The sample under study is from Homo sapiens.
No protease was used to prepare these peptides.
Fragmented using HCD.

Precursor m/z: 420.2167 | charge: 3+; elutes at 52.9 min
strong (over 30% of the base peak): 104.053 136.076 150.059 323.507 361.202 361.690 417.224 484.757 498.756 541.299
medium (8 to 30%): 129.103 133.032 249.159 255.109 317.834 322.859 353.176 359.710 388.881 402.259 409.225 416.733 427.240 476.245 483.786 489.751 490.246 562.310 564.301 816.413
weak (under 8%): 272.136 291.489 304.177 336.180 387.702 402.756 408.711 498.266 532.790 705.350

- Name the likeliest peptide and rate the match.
  DRYNRKYLM
Conf.: 99%

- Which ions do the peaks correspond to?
  104.05 (imm M) | 136.08 (imm Y) | 150.06 (y1+) | 255.11 (b2-NH3+) | 272.14 (b2+) | 353.18 (b5++) | 408.71 (b6-NH3++) | 417.22 (b6++) | 489.75 (b7-H2O++) | 490.25 (b7-NH3++) | 498.76 (b7++) | 562.31 (internal YNRK) | 705.35 (b5+) | 816.41 (b6-NH3+)

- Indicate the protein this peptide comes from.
  Protein spinster homolog 1 (SPNS1, Q9H2V7), residues 120 to 128.